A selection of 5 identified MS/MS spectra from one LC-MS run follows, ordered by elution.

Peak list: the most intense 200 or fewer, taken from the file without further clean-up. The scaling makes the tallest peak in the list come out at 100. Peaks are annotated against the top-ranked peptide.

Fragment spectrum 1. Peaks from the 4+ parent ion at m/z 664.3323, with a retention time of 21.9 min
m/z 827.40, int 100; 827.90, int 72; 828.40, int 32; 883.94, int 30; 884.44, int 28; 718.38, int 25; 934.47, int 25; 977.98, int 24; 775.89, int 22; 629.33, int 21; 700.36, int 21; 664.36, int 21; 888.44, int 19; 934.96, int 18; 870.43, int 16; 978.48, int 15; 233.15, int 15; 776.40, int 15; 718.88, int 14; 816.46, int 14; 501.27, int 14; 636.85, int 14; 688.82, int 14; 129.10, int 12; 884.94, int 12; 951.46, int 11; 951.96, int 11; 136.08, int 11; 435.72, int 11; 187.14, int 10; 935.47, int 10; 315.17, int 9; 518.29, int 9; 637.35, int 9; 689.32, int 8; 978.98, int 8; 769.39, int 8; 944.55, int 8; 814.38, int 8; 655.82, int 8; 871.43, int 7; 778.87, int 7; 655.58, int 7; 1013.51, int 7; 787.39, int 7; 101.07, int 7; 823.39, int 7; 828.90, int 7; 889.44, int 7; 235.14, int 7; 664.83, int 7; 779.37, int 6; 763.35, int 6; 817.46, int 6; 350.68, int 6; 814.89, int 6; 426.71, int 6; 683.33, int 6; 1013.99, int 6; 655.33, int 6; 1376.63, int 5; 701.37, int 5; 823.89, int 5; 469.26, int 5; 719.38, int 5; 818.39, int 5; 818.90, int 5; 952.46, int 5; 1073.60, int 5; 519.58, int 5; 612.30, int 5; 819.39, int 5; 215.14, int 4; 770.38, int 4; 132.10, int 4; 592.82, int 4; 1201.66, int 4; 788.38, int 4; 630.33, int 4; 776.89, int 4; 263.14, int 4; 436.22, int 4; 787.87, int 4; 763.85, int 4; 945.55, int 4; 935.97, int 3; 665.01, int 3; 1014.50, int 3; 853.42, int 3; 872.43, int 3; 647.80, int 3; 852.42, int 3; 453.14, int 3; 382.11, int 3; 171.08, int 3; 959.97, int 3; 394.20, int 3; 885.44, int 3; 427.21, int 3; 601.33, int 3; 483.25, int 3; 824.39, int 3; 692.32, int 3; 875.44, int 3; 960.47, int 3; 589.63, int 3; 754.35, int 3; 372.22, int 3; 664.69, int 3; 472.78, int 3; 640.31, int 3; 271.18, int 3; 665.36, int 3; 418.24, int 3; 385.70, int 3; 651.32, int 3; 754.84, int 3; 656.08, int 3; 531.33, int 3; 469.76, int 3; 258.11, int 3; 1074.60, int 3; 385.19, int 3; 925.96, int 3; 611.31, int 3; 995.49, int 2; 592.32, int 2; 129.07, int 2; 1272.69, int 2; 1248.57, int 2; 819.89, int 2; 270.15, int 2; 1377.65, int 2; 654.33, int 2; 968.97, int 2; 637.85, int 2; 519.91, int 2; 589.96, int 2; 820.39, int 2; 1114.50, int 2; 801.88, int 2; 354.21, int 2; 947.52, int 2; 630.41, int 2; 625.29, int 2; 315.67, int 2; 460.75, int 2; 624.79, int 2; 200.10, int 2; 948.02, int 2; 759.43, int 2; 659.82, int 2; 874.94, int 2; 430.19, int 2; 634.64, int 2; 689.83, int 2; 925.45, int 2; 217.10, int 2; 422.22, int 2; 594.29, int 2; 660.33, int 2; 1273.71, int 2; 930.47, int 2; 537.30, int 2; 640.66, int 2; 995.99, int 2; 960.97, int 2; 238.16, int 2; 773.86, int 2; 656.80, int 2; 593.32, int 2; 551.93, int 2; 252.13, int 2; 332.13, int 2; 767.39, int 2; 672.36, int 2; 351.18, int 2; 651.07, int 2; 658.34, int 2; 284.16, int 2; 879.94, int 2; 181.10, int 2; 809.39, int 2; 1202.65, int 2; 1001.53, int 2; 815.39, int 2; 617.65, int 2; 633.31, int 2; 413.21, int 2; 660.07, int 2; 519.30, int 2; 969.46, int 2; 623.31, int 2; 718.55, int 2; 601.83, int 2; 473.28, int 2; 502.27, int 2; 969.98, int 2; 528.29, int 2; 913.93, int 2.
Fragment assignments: 418.24 y3 +RDK | 531.33 y4 +I | 759.43 y6 +EV | 816.46 y7 +G | 944.55 y8 +K | 472.78 y8++ | 1073.60 y9 +E | 537.30 y9++ | 1201.66 y10 +Q | 601.33 y10++ | 1272.69 y11 +A | 636.85 y11++ | 718.38 y12++ +Y | 775.89 y13++ +D | 827.40 y14++ +C | 551.93 y14+++ | 883.94 y15++ +I | 589.63 y15+++ | 934.47 y16++ +T | 623.31 y16+++ | 977.98 y17++ +S | 1013.51 y18++ +A | 271.18 b3 +KAA | 372.22 b4 +T | 501.27 b5 +E | 629.33 b6 +Q | 315.17 b6++ | 700.36 b7 +A | 350.68 b7++ | 787.39 b8 +S | 394.20 b8++ | 888.44 b9 +T | 1001.53 b10 +I | 129.10 y1-H2O | 592.32 y10-H2O++ | 592.82 y10-NH3++ | 818.39 y14-H2O++ | 925.45 y16-H2O++ | 925.96 y16-NH3++ | 968.97 y17-H2O++ | 354.21 b4-H2O | 483.25 b5-H2O | 611.31 b6-H2O | 612.30 b6-NH3 | 769.39 b8-H2O | 385.19 b8-H2O++ | 870.43 b9-H2O | 435.72 b9-H2O++ | 473.28 a5 | 660.07 parent-NH3++++ | 885.44 parent+++ | 187.14 internal TI-CO | 200.10 internal QA | 215.14 internal TI | 217.10 internal IC | 258.11 internal EQ | 332.13 internal ICD | 382.11 internal CDY | 430.19 internal ATEQ | 453.14 internal CDYA | 101.07 Imm-Q | 136.08 Imm-Y | 315.67 b6++ M+1 | 351.18 b7++ M+1 | 436.22 b9-H2O++ M+1 | 502.27 b5 M+1 | 589.96 y15+++ M+1 | 593.32 y10-NH3++ M+1 | 601.83 y10++ M+1 | 630.33 b6 M+1 | 637.35 y11++ M+1 | 637.85 y11++ M+2 | 701.37 b7 M+1 | 718.88 y12++ M+1 | 719.38 y12++ M+2 | 770.38 b8-H2O M+1 | 776.40 y13++ M+1 | 817.46 y7 M+1 | 818.90 y14-H2O++ M+1 | 827.90 y14++ M+1 | 828.40 y14++ M+2 | 828.90 y14++ M+3 | 871.43 b9-H2O M+1 | 872.43 b9-H2O M+2 | 884.44 y15++ M+1 | 884.94 y15++ M+2 | 889.44 b9 M+1 | 934.96 y16++ M+1 | 935.47 y16++ M+2 | 935.97 y16++ M+3 | 945.55 y8 M+1 | 969.46 y17-H2O++ M+1 | 978.48 y17++ M+1 | 978.98 y17++ M+2 | 1074.60 y9 M+1
Likeliest peptide: KAATEQASTICDYAQEKGEVIRDK
Confidence in the match: 99%
Not ruled out: -
Precursor mass error: -0.6 ppm

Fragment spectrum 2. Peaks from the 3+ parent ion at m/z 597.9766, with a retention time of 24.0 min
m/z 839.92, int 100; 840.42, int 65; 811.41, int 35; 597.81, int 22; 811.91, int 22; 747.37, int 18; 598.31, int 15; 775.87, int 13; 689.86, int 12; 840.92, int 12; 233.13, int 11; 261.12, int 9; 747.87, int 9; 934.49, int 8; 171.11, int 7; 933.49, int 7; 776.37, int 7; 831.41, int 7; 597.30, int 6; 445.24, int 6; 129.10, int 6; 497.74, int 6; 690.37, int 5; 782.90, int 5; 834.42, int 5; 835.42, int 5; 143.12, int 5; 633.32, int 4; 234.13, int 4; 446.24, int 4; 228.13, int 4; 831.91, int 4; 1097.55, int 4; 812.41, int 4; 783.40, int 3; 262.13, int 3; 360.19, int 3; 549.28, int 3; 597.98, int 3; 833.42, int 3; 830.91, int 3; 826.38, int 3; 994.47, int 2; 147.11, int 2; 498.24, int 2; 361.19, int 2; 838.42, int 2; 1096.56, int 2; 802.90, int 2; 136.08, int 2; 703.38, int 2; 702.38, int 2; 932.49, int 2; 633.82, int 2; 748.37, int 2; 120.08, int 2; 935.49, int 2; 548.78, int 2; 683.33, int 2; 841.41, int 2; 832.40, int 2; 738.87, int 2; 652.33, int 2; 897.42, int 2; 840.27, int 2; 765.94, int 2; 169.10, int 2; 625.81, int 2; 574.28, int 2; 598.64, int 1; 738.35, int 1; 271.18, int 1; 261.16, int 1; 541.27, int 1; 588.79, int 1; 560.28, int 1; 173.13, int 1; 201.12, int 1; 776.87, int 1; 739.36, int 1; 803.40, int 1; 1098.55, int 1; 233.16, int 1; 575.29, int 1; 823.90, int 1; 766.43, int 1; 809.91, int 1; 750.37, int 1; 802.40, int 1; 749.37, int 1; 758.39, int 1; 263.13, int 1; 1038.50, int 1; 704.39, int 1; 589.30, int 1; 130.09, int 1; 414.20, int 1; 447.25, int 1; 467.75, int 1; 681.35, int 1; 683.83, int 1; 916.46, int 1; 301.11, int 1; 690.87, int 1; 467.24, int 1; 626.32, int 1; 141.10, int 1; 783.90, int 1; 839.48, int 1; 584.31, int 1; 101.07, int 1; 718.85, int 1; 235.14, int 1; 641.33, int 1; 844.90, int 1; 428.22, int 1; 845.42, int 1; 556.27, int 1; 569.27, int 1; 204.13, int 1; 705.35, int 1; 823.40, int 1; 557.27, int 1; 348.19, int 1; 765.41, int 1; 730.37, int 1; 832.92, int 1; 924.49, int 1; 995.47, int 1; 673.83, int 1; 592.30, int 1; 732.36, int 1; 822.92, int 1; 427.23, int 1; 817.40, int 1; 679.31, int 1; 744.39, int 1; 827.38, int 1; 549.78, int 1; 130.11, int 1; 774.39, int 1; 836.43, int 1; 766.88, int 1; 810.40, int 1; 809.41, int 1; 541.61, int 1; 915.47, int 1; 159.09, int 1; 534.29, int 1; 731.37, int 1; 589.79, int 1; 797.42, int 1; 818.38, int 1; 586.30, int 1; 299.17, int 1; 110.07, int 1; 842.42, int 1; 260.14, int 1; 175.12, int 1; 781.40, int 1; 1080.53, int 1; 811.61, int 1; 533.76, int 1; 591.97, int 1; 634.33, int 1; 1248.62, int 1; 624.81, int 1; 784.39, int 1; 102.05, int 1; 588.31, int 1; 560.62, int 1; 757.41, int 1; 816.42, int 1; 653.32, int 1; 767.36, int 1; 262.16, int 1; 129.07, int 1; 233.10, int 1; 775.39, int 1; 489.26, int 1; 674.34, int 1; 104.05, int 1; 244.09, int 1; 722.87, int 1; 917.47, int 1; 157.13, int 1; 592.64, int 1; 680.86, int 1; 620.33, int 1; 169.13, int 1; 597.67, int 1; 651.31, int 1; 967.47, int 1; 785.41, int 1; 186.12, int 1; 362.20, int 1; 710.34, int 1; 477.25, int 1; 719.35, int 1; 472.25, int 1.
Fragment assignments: 147.11 y1 +K | 204.13 y2 +G | 838.42 y6 | 1038.50 y8 +AE | 633.32 y10++ +AR | 689.86 y11++ +I | 747.37 y12++ +D | 782.90 y13++ +A | 811.41 y14++ +G | 541.27 y14+++ | 839.92 y15++ +G | 560.28 y15+++ | 171.11 b2 +LG | 228.13 b3 +G | 299.17 b4 +A | 414.20 b5 +D | 823.40 b15++ | 129.10 y1-H2O | 130.09 y1-NH3 | 186.12 y2-H2O | 472.25 y4-NH3 | 588.79 y9-H2O++ | 1248.62 y10-NH3 | 624.81 y10-NH3++ | 680.86 y11-H2O++ | 681.35 y11-NH3++ | 738.87 y12-NH3++ | 774.39 y13-NH3++ | 802.40 y14-H2O++ | 802.90 y14-NH3++ | 830.91 y15-H2O++ | 831.41 y15-NH3++ | 143.12 a2 | 271.18 a4 | 591.97 parent-H2O+++ | 592.30 parent-NH3+++ | 597.98 parent+++ | 101.07 internal GA-CO | 129.07 internal GA | 244.09 internal GAD | 301.11 internal GGAD | 102.05 Imm-E | 136.08 Imm-Y | 159.09 Imm-W | 130.11 y1-H2O M+1 | 541.61 y14+++ M+1 | 560.62 y15+++ M+1 | 589.30 y9-H2O++ M+1 | 592.64 parent-NH3+++ M+1 | 633.82 y10++ M+1 | 634.33 y10++ M+2 | 690.37 y11++ M+1 | 690.87 y11++ M+2 | 747.87 y12++ M+1 | 748.37 y12++ M+2 | 783.40 y13++ M+1 | 783.90 y13++ M+2 | 803.40 y14-NH3++ M+1 | 811.91 y14++ M+1 | 812.41 y14++ M+2 | 823.90 b15++ M+1 | 831.91 y15-NH3++ M+1 | 832.40 y15-NH3++ M+2 | 840.42 y15++ M+1 | 840.92 y15++ M+2
Likeliest peptide: LGGADIARAEWYREGK
Confidence in the match: 99%
Not ruled out: -
Precursor mass error: +0.9 ppm

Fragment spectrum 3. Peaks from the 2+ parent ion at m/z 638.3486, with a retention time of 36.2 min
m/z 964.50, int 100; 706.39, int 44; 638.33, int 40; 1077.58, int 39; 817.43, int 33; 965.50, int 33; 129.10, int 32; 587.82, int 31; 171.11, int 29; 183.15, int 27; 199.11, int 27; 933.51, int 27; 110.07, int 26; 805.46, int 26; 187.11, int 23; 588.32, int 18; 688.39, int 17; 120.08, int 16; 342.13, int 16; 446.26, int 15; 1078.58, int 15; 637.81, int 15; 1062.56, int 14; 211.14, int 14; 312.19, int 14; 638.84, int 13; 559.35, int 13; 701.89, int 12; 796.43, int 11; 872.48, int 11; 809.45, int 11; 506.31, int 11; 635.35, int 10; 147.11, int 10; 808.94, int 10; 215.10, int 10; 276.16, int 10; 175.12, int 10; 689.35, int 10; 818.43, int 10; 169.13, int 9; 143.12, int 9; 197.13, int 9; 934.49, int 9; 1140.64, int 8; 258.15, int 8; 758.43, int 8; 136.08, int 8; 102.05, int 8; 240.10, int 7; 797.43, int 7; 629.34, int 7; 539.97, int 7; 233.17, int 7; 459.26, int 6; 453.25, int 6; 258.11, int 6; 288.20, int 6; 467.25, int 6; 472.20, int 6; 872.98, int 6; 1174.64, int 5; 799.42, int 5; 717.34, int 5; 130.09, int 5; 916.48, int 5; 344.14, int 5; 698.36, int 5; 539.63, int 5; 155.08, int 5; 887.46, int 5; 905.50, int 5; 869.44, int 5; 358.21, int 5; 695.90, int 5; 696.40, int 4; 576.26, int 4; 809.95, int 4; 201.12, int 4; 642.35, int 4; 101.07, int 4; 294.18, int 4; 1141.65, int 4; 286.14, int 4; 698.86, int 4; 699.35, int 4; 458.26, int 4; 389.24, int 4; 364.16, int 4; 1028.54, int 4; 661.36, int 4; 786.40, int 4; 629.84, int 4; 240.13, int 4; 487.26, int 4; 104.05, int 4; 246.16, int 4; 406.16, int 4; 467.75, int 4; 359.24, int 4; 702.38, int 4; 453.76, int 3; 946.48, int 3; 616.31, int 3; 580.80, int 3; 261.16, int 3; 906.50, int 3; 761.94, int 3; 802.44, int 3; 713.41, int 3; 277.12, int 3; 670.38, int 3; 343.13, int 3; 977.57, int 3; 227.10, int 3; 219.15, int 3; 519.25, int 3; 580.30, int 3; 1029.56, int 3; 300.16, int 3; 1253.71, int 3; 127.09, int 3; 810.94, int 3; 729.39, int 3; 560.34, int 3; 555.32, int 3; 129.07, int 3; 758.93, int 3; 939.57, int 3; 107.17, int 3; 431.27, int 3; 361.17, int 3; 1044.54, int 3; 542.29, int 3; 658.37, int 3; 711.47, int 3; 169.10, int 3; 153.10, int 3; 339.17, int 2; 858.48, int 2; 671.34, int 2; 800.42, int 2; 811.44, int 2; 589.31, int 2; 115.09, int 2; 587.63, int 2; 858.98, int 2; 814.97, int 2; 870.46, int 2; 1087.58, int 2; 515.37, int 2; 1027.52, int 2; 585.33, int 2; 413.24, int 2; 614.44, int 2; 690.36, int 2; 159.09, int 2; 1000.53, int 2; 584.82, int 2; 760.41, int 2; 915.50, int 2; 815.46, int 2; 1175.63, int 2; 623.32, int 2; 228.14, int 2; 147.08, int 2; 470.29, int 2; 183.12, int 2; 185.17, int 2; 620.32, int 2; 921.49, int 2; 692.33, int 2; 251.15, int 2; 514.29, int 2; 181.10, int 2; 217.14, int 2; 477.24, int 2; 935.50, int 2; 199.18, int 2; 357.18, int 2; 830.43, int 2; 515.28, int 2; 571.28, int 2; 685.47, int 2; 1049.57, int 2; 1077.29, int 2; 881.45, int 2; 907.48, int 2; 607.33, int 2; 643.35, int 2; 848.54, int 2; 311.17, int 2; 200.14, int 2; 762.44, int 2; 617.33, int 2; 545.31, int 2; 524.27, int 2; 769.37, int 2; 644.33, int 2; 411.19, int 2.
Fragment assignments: 147.11 y1 +K | 276.16 y2 +E | 389.24 y3 +I | 446.26 y4 +G | 559.35 y5 +L | 688.39 y6 +E | 817.43 y7 +E | 964.50 y8 +F | 1077.58 y9 +I | 1174.64 y10 +P | 587.82 y10++ | 199.11 b2 +TP | 312.19 b3 +I | 459.26 b4 +F | 717.34 b6 +EE | 830.43 b7 +L | 887.46 b8 +G | 1000.53 b9 +I | 129.10 y1-H2O | 130.09 y1-NH3 | 258.15 y2-H2O | 670.38 y6-H2O | 799.42 y7-H2O | 946.48 y8-H2O | 181.10 b2-H2O | 294.18 b3-H2O | 869.44 b8-H2O | 171.11 a2 | 431.27 a4 | 689.35 a6 | 802.44 a7 | 629.34 parent-H2O++ | 183.15 internal PI-CO | 211.14 internal PI | 233.17 internal IF-CO | 261.16 internal IF | 277.12 internal FE | 300.16 internal ELG | 358.21 internal PIF | 406.16 internal FEE | 413.24 internal ELGI | 487.26 internal PIFE | 519.25 internal IFEE | 102.05 Imm-E | 120.08 Imm-F | 588.32 y10++ M+1 | 629.84 parent-H2O++ M+1 | 690.36 a6 M+1 | 800.42 y7-H2O M+1 | 965.50 y8 M+1 | 1078.58 y9 M+1
Likeliest peptide: TPIFEELGIEK
Confidence in the match: 99%
Not ruled out: -
Precursor mass error: +5.3 ppm

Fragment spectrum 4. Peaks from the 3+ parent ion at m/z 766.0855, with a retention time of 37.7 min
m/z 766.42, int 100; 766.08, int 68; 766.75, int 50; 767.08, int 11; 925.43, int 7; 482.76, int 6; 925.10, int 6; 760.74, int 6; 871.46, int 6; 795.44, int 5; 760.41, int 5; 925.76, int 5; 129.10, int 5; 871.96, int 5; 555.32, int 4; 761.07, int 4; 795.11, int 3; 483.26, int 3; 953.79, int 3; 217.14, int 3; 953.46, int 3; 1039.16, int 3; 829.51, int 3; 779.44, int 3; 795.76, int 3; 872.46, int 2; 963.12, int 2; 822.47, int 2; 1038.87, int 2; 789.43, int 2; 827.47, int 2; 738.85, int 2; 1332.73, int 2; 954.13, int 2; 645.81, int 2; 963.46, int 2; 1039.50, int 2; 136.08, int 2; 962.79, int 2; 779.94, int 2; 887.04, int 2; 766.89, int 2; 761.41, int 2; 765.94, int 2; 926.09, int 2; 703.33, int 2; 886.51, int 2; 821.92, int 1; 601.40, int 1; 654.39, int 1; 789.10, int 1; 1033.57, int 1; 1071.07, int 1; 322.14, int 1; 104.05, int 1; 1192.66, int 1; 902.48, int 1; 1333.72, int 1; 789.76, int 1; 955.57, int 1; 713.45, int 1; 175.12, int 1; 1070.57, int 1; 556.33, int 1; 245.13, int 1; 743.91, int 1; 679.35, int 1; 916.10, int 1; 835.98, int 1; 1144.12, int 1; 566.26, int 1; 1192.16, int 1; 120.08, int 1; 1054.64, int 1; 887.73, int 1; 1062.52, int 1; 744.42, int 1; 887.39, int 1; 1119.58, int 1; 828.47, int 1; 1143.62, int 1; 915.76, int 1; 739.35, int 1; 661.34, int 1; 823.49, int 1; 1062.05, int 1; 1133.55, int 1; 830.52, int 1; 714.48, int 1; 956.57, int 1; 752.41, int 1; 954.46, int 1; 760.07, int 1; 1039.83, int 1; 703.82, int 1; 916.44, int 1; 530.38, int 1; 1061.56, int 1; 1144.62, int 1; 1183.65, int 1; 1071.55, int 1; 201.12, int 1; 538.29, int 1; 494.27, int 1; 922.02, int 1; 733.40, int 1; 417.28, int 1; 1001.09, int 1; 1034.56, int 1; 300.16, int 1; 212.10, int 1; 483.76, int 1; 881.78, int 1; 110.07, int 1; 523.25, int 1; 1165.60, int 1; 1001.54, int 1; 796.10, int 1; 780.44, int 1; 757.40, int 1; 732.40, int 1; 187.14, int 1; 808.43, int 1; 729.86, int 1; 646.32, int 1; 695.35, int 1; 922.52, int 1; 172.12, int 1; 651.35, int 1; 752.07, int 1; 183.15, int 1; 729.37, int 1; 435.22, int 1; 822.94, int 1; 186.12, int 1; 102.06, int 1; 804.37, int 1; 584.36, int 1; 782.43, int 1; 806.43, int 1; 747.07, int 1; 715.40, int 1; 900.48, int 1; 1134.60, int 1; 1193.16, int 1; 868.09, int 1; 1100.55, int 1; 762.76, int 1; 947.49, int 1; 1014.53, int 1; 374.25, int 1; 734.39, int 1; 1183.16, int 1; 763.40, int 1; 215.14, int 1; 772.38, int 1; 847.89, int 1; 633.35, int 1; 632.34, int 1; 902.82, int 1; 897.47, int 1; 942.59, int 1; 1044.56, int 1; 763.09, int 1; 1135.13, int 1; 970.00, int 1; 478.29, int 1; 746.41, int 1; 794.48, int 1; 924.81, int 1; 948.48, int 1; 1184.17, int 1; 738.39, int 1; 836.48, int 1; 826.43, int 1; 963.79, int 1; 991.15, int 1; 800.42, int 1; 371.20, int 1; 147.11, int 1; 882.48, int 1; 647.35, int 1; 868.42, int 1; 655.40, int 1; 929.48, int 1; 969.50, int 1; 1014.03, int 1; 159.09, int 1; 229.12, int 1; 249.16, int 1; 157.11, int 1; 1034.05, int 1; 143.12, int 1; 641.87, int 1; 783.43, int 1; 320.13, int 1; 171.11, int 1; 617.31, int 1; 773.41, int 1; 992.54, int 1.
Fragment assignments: 175.12 y1 +R | 494.27 y4 +YVG | 482.76 y7++ +WQR | 632.34 y10++ +LAD | 773.41 y13++ +APN | 821.92 y14++ +P | 871.46 y15++ +V | 1014.03 y18++ +GLD | 1070.57 y19++ +L | 555.32 b5 | 654.39 b6 +V | 822.47 b8 +PA | 1033.57 b10 +PN | 1332.73 b13 +LAD | 1061.56 b19++ | 157.11 y1-H2O | 633.35 y5-NH3 | 947.49 y7-NH3 | 1062.52 y8-NH3 | 1133.55 y9-NH3 | 729.37 y12-NH3++ | 760.07 parent-H2O+++ | 760.41 parent-NH3+++ | 766.08 parent+++ | 300.16 internal LAD | 136.08 Imm-Y | 159.09 Imm-W | 483.26 y7++ M+1 | 483.76 y7++ M+2 | 556.33 b5 M+1 | 655.40 b6 M+1 | 760.74 parent-NH3+++ M+1 | 761.07 parent-NH3+++ M+2 | 761.41 parent-NH3+++ M+3 | 766.42 parent+++ M+1 | 766.75 parent+++ M+2 | 767.08 parent+++ M+3 | 871.96 y15++ M+1 | 872.46 y15++ M+2 | 948.48 y7-NH3 M+1 | 1014.53 y18++ M+1 | 1034.56 b10 M+1 | 1062.05 b19++ M+1 | 1071.07 y19++ M+1 | 1333.72 b13 M+1
Likeliest peptide: RLGLDVPAPNLADWQRYVGR
Confidence in the match: 90%
Not ruled out: -
Precursor mass error: +4.8 ppm

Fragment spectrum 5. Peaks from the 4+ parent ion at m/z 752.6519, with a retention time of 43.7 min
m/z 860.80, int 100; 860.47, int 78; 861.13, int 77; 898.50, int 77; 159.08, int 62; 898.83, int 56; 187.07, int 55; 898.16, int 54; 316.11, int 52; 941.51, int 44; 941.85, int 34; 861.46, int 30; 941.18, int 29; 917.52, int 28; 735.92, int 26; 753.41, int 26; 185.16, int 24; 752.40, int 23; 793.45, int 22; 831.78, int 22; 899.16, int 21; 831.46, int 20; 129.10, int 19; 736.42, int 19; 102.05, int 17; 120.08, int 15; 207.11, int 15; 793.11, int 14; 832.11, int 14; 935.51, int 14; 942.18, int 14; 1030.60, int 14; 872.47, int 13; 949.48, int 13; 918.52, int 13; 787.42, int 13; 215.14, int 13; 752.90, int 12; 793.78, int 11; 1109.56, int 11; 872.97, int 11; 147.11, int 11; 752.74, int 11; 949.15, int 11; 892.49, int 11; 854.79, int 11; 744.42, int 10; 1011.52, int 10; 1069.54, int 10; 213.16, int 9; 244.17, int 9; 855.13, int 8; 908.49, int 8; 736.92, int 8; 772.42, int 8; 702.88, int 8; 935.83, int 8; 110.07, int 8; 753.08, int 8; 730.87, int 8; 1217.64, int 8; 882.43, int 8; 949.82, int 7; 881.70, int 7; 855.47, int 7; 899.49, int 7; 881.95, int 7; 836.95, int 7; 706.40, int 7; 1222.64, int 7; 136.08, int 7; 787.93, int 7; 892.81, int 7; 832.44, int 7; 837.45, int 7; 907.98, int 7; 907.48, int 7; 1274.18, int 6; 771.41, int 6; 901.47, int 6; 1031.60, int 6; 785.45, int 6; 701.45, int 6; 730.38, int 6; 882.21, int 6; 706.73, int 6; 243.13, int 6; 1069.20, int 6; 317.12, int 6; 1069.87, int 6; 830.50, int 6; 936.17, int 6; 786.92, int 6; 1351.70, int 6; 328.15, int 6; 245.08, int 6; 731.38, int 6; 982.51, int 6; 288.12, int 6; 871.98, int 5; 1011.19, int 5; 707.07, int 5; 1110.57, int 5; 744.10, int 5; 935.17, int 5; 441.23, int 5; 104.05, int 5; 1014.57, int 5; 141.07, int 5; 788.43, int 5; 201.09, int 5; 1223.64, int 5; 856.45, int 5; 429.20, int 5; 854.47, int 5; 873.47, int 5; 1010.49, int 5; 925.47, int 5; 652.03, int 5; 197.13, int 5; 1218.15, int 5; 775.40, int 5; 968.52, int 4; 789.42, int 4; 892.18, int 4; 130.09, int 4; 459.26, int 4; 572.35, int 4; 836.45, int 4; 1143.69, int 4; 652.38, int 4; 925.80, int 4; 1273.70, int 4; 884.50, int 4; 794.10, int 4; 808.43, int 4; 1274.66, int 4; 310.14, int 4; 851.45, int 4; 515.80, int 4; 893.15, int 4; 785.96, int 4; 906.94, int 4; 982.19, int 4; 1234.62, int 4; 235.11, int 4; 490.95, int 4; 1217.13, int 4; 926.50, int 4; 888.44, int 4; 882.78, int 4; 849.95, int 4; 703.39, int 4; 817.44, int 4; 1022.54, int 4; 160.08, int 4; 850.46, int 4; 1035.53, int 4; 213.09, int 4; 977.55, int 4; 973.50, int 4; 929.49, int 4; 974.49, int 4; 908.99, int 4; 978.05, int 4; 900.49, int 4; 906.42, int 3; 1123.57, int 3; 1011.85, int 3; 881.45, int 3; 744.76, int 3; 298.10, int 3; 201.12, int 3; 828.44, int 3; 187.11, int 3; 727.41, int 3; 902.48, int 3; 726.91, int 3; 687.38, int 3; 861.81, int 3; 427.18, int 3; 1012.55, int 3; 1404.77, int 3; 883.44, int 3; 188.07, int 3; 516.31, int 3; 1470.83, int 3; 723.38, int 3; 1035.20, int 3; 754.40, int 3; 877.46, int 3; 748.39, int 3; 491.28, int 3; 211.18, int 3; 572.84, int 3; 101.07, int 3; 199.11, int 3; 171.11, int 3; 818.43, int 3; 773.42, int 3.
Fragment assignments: 147.11 y1 +K | 701.45 y6 | 830.50 y7 +E | 917.52 y8 +S | 459.26 y8++ | 1030.60 y9 +I | 515.80 y9++ | 1143.69 y10 +L | 572.35 y10++ | 1470.83 y13 +PTE | 735.92 y13++ | 490.95 y13+++ | 785.45 y14++ +V | 977.55 y17++ +RVE | 652.03 y17+++ | 706.40 y18+++ +Y | 744.10 y19+++ +I | 793.11 y20+++ +F | 831.46 y21+++ +D | 860.47 y22+++ +S | 898.16 y23+++ +L | 941.18 y24+++ +E | 187.07 b2 +DA | 316.11 b3 +E | 429.20 b4 +L | 129.10 y1-H2O | 130.09 y1-NH3 | 726.91 y13-H2O++ | 727.41 y13-NH3++ | 298.10 b3-H2O | 159.08 a2 | 288.12 a3 | 748.39 parent-NH3++++ | 171.11 internal PT-CO | 197.13 internal VP | 199.11 internal PT | 201.09 internal AE | 201.12 internal LS | 215.14 internal EL-CO | 243.13 internal EL | 310.14 internal PTE-H2O | 328.15 internal PTE | 441.23 internal PTEL | 102.05 Imm-E | 120.08 Imm-F | 136.08 Imm-Y | 160.08 a2 M+1 | 188.07 b2 M+1 | 317.12 b3 M+1 | 491.28 y13+++ M+1 | 516.31 y9++ M+1 | 572.84 y10++ M+1 | 652.38 y17+++ M+1 | 706.73 y18+++ M+1 | 707.07 y18+++ M+2 | 736.42 y13++ M+1 | 736.92 y13++ M+2 | 785.96 y14++ M+1 | 793.45 y20+++ M+1 | 793.78 y20+++ M+2 | 860.80 y22+++ M+1 | 861.13 y22+++ M+2 | 861.46 y22+++ M+3 | 898.50 y23+++ M+1 | 898.83 y23+++ M+2 | 918.52 y8 M+1 | 941.51 y24+++ M+1 | 941.85 y24+++ M+2 | 942.18 y24+++ M+3 | 978.05 y17++ M+1 | 1031.60 y9 M+1
Likeliest peptide: DAELSDFIYRVEVPTELISEVRNGKK
Confidence in the match: 99%
Not ruled out: -
Precursor mass error: +4.1 ppm

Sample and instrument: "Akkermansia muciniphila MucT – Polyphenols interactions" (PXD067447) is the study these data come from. Sample from Akkermansia muciniphila ATCC BAA-835. Experimental condition: strain: MucT (ATCC BAA-835); material: cells; medium: basal medium; treatment: vehicle control; time: 21 h. Proteins were cut into peptides with trypsin. The spectra come from Orbitrap Exploris 480, and fragmentation was by HCD.